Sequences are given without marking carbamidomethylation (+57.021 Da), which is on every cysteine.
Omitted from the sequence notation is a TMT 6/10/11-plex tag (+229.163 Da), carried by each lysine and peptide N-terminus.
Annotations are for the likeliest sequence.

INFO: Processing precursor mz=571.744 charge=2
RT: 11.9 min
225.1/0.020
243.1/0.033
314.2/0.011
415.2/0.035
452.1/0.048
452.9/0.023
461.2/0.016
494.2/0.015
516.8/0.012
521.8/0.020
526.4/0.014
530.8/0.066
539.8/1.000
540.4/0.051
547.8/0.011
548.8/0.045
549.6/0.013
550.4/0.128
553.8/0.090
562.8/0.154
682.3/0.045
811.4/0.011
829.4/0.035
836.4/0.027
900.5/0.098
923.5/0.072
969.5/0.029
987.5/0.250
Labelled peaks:
ion	m/z
b6	987.5
p-H2O 2+	562.8
b5	900.5
b3	682.3
b4	829.4
y2	243.1
b6-H2O	969.5
y2-H2O	225.1
y3	314.2
b4-H2O	811.4
Call: CYEM[+15.9949]ASH [99%]
Molecular formula: C44[13C]4H72N11[15N]O16S2
Intensity explained: 29%
Bond coverage: 4 of 6
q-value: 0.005
Peptide ends: one end was not made by the enzyme
Residues whose order the peaks leave open: C1-E3

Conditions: The sample was prepared from Homo sapiens. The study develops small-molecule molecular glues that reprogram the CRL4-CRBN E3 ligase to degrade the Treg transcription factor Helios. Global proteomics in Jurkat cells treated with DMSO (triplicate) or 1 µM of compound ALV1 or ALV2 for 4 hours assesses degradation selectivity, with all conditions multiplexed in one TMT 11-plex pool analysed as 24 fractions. Conditions of this sample: run type: fraction series; strain: Jurkat; material: cells; health: T-cell acute lymphoblastic leukemia cell line; time: 4 hours; tmt channels: vehicle (DMSO) x3, ALV1 1 µM, ALV2 1 µM; fraction: 22. Protein digestion was performed with trypsin. Data were collected with CID fragmentation on Orbitrap Fusion Lumos. The fragment scans are low resolution (about ±0.5 m/z).